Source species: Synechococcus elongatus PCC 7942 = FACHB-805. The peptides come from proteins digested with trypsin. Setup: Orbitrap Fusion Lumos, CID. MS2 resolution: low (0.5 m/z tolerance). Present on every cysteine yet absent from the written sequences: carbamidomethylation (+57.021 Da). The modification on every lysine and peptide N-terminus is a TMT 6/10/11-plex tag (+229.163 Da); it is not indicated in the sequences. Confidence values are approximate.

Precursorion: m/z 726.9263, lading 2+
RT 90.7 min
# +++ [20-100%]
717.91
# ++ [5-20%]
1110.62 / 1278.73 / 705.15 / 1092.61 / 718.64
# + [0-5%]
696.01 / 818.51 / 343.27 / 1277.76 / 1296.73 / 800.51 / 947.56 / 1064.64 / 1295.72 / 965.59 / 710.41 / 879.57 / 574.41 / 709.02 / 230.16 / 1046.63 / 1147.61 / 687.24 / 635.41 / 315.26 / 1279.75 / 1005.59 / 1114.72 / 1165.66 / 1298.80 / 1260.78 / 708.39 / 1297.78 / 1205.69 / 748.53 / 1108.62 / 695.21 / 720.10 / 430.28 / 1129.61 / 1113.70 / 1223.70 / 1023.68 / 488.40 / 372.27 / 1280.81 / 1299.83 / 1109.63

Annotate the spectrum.
315.26 is a1 | 343.27 is b1 | 430.28 is b2 | 635.41 is y5 | 717.91 is parent-H2O++ | 800.51 is b5-H2O | 818.51 is b5 | 947.56 is b6-H2O | 965.59 is b6 | 1005.59 is y8-H2O | 1046.63 is b7-H2O | 1064.64 is b7 | 1092.61 is y9-H2O | 1110.62 is y9 | 1147.61 is b8-H2O | 1165.66 is b8 | 1260.78 is b9-H2O | 1278.73 is b9 | 1279.75 is b9 M+1

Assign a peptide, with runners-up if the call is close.
LSQM[Oxidation]LFVTLR
P(correct): 99%

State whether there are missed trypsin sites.
No.

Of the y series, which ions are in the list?
y5 and y9.